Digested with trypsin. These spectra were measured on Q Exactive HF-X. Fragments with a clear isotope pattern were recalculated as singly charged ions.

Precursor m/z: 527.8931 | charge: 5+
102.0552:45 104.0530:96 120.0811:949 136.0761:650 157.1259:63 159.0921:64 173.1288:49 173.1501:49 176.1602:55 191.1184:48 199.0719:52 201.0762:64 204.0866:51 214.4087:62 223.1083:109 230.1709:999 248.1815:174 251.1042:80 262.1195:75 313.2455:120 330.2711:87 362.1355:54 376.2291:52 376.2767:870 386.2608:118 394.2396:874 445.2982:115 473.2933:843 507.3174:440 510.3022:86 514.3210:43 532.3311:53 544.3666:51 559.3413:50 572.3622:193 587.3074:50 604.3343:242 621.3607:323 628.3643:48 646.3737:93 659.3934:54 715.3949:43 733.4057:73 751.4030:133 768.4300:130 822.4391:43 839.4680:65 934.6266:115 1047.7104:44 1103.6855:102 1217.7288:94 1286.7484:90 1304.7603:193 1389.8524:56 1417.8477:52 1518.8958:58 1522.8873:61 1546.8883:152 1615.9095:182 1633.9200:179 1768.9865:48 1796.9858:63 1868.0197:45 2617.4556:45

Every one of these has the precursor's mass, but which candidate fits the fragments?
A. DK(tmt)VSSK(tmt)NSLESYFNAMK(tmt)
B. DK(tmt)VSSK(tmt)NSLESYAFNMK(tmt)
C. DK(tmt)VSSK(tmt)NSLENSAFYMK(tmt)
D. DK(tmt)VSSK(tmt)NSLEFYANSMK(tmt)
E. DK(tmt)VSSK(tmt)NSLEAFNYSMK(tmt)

It's B: DK(tmt)VSSK(tmt)NSLESYAFNMK(tmt).

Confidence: confident
What each peak is: 102.0552 [E immonium], 104.0530 [M immonium], 120.0811 [F immonium], 136.0761 [Y immonium], 223.1083 [int(SY-CO)], 230.1709 [tag ion], 251.1042 [int(SY)], 262.1195 [int(FN)], 376.2767 [y(1)], 445.2982 [a(2)], 473.2933 [b(2)], 507.3174 [y(2)], 514.3210 [int(SSK(tmt)-H2O)], 532.3311 [int(SSK(tmt))], 544.3666 [a(3)], 559.3413 [int(SK(tmt)N)], 572.3622 [b(3)], 604.3343 [y(3)-NH3], 621.3607 [y(3)], 646.3737 [int(SSK(tmt)N)], 659.3934 [b(4)], 751.4030 [y(4)-NH3], 768.4300 [y(4)], 822.4391 [y(5)-NH3], 839.4680 [y(5)], 1103.6855 [b(6)], 1217.7288 [b(7)], 1286.7484 [b(8)-H2O], 1304.7603 [b(8)], 1389.8524 [a(9)], 1417.8477 [b(9)], 1518.8958 [a(10)], 1546.8883 [b(10)], 1615.9095 [b(11)-H2O], 1633.9200 [b(11)], 1768.9865 [a(12)], 1796.9858 [b(12)], 1868.0197 [b(13)]